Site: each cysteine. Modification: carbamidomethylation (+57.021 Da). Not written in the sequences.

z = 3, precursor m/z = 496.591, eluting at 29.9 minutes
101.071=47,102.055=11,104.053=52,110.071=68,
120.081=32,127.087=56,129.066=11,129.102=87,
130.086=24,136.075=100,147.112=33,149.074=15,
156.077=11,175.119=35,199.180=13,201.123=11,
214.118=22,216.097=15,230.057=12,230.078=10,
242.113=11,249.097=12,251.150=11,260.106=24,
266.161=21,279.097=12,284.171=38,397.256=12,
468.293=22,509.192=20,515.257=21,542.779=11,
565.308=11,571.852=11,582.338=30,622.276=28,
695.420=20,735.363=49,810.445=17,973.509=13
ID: [Carbamyl]-KSQQYDLNALHK
Posterior probability: 0.99
Order not fixed by the main ion series: K1-Q4
Identified fragments: 147.112 is y1; 284.171 is y2; 397.256 is y3; 468.293 is y4; 582.338 is y5; 695.420 is y6; 810.445 is y7; 973.509 is y8; 515.257 is b4; 129.102 is y1-H2O; 130.086 is y1-NH3; 266.161 is y2-H2O; 565.308 is y5-NH3; 542.779 is y9-NH3^2; 242.113 is b2-NH3; 216.097 is internal SQ; 251.150 is internal LH; 279.097 is internal YD; 101.071 is Q immonium; 110.071 is H immonium; 136.075 is Y immonium

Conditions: The sample analysed here came from Homo sapiens. Sample details: material: ejaculated spermatozoa. The proteins were cleaved with trypsin. Fragmentation was carried out by HCD.